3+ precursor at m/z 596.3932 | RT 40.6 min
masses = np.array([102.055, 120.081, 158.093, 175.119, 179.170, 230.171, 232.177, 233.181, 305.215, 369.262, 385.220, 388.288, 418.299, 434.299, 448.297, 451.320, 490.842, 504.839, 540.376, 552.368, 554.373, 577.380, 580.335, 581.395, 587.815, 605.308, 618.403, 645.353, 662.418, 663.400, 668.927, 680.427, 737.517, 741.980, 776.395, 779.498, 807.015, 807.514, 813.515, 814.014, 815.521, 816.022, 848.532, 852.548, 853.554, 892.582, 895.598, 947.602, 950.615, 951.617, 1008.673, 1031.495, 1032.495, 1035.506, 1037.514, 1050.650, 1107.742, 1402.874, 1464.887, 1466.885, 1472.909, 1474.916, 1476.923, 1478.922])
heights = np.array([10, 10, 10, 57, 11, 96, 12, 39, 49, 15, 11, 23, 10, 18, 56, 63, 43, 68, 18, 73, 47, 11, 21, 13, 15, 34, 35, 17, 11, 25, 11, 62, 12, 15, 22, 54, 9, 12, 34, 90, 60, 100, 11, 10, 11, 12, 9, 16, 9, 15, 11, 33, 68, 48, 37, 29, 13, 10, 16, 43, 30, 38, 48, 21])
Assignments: [(552.368, "y2"), (504.839, "b4²⁺"), (451.320, "y1"), (680.427, "y3"), (448.297, "b3²⁺"), (779.498, "y4"), (305.215, "tag ion"), (554.373, "b5²⁺"), (618.403, "b6²⁺"), (1050.650, "y7"), (663.400, "y3-NH3"), (369.262, "b1²⁺"), (1107.742, "b5"), (737.517, "b1"), (892.582, "y5"), (1008.673, "b4"), (668.927, "b7²⁺"), (662.418, "y3-H2O")]
Best candidate: [TMTpro]-K[TMTpro]GTLVQTK[TMTpro] (confidence 0.99)
PTMs: a TMTpro tag on the N-terminus, a TMTpro tag on K1 and a TMTpro tag on K8; Mass error: +4.5 ppm; Share of listed intensity explained: 33%; Bonds covered: 6 of 7; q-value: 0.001; Termini: one end was not made by the enzyme; Order not shown by the fragments: G2-T3

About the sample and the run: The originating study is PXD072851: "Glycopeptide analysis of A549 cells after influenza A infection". Experimental condition: organism: Homo sapiens; influenza A virus; strain: A549; material: cells; fraction: F13. enzyme=trypsin. Fragmentation mode: HCD.